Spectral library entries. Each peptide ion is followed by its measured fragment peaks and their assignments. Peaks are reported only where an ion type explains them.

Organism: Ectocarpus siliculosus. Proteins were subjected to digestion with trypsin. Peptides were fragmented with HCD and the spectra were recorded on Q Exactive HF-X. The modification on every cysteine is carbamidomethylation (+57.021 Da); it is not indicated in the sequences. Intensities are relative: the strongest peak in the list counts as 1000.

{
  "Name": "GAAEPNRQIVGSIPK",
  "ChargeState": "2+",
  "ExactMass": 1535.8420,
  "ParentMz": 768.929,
  "ions": [[1293.693,373,"b13"],[1265.696,305,"a13"],[1208.722,17,"y11"],[1180.611,114,"b12"],[1162.602,58,"b12-H2O"],[1036.568,46,"b10"],[937.490,40,"b9"],[909.496,30,"a9"],[759.917,27,"precursor-H2O 2+"],[604.861,38,"y11 2+"],[590.809,25,"b12 2+"],[581.805,38,"b12-H2O 2+"],[547.291,21,"b11 2+"],[518.785,38,"b10 2+"],[501.307,36,"y5"],[469.249,41,"b9 2+"],[412.705,26,"b8 2+"],[357.251,34,"y3"],[329.147,31,"b4"],[301.151,20,"a4"],[244.166,1000,"y2"],[226.155,144,"y2-H2O"],[212.104,19,"int(PN)"],[201.088,24,"int(AE)"],[200.104,41,"b3"],[173.093,45,"int(AE-CO)"],[147.113,124,"y1"],[130.087,26,"y1-NH3"],[129.103,155,"y1-H2O"]]
}
ID confidence: confident